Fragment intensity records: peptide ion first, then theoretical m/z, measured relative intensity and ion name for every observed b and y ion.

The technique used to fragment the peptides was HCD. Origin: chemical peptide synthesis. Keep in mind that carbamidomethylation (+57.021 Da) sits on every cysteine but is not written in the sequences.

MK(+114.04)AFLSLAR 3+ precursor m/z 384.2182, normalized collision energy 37
175.119,68 <y1>;
246.156,47 <y2>;
359.240,34 <y3>;
374.186,8 <b2>;
445.223,13 <b3>;
446.272,100 <y4>;
559.356,19 <y5>;
592.291,5 <b4>;
706.425,8 <y6>

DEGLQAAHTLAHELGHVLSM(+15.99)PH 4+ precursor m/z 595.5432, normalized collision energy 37
156.077,100 <y1>;
245.077,47 <b2>;
253.130,64 <y2>;
302.098,37 <b3>;
400.165,3 <y3>;
415.182,3 <b4>;
418.708,7 <y7^2>;
447.219,4 <y8^2>;
487.197,10 <y4>;
503.761,4 <y9^2>;
565.619,6 <y15^3>;
568.282,3 <y10^2>;
600.281,17 <y5>;
612.977,5 <y17^3>;
636.811,6 <y11^2>;
655.664,3 <y18^3>;
672.330,5 <y12^2>;
699.349,14 <y6>;
712.365,10 <y20^3>;
779.396,7 <y14^2>;
836.408,3 <y7>;
847.925,4 <y15^2>;
893.430,7 <y8>

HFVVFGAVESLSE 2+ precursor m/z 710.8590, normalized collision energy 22
148.060,13 <y1>;
235.092,100 <y2>;
429.237,27 <b8^2>;
483.271,10 <b4>;
493.758,19 <b9^2>;
537.274,29 <b10^2>;
593.816,12 <b11^2>;
630.340,15 <b5>;
637.332,35 <b12^2>;
758.398,31 <b7>;
791.378,10 <y8>;
857.467,36 <b8>;
986.509,29 <b9>;
1073.542,27 <b10>;
1186.625,15 <b11>

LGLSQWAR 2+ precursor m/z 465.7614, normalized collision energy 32
171.113,15 <b2>;
175.119,29 <y1>;
246.156,11 <y2>;
284.197,4 <b3>;
432.235,24 <y3>;
560.294,21 <y4>;
647.326,100 <y5>;
760.410,26 <y6>;
817.432,98 <y7>

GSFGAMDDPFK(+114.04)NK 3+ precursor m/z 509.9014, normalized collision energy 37
145.061,18 <b2>;
147.113,17 <y1>;
261.156,40 <y2>;
292.129,4 <b3>;
349.151,3 <b4>;
374.211,30 <y5^2>;
420.188,4 <b5>;
431.725,2 <y6^2>;
503.294,68 <y3>;
554.758,1 <y8^2>;
650.362,46 <y4>;
747.415,100 <y5>;
862.442,17 <y6>;
977.469,23 <y7>;
1108.509,6 <y8>